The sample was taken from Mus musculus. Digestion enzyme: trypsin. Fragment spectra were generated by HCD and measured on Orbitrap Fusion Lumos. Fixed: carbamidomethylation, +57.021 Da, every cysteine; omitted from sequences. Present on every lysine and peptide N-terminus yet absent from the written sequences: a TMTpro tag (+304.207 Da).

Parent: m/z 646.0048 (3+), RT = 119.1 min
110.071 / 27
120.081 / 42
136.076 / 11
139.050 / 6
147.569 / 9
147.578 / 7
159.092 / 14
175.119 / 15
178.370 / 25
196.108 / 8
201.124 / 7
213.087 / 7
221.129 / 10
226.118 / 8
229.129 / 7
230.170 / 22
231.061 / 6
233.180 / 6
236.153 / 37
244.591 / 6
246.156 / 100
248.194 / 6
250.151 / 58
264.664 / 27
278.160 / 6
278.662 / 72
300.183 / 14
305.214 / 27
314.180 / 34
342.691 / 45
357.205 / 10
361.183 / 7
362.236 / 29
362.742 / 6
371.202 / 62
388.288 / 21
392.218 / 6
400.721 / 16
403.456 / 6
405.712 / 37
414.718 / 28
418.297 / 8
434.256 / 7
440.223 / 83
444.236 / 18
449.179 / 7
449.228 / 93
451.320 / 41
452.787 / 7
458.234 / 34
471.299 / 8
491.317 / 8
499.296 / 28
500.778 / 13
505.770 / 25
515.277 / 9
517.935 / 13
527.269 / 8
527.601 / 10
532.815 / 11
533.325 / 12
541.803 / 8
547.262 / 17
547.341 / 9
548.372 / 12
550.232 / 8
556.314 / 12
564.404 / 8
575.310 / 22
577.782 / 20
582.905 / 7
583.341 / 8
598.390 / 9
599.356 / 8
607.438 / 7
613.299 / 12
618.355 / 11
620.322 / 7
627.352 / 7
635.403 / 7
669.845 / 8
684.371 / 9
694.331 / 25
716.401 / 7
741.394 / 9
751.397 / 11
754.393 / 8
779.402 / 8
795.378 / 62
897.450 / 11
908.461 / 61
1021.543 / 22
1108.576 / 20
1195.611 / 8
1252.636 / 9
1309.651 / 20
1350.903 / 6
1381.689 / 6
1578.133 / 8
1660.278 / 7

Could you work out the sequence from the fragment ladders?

The 3+ precursor at m/z 646.0048 corresponds to a neutral mass of 1934.993 Da.

y ladder (C-terminus first), start = water + proton (19.018):
y1 175.119: +156.101 = R
y2 246.156: +71.037 = A
y3 361.183: +115.027 = D
y4 547.262: +186.079 = W
y5 694.331: +147.069 = F
y6 795.378: +101.047 = T
y7 908.461: +113.083 = L/I
y8 1021.543: +113.082 = L/I
y9 1108.576: +87.033 = S
y10 1195.611: +87.035 = S
y11 1252.636: +57.025 = G
y12 1309.651: +57.015 = G
Intact peptide (MH+) less the final y ion: 626.35 = a stretch that the mass alone does not identify

Starting from a proton (1.007), the b series reads from the N-terminus:
b1 362.236: +361.229 = G with the terminal +304.21
b2 499.296: +137.060 = H
b3 556.314: +57.018 = G
b4 627.352: +71.038 = A
b5 684.371: +57.019 = G
b6 741.394: +57.023 = G

Peptide matched to the spectrum: GHGAGGSSILTFWDAR, computed mass 1934.992 Da. The masses do not tell L from I, so that choice is not read from the ladders.

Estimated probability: 99%
Interpreted peaks:
246.156 → y2+
449.228 → b8-H2O++
278.662 → b3++
795.378 → y6+
371.202 → b6++
908.461 → y7+
250.151 → b2++
342.691 → b5++
120.081 → F immonium
405.712 → b7-H2O++
314.180 → b4++
458.234 → b8++
362.236 → b1+
414.718 → b7++
499.296 → b2+
305.214 → tag ion
110.071 → H immonium
505.770 → b9-H2O++
694.331 → y5+
1021.543 → y8+
1309.651 → y12+
1108.576 → y9+
547.262 → y4+
175.119 → y1+
159.092 → W immonium
556.314 → b3+
897.450 → b8-H2O+
741.394 → b6+
684.371 → b5+
1252.636 → y11+
599.356 → a4+
779.402 → b13-H2O++
1195.611 → y10+
471.299 → a2+
550.232 → int(TFWD)
627.352 → b4+
361.183 → y3+
229.129 → y2-NH3+
449.179 → int(FWD)
201.124 → int(SI)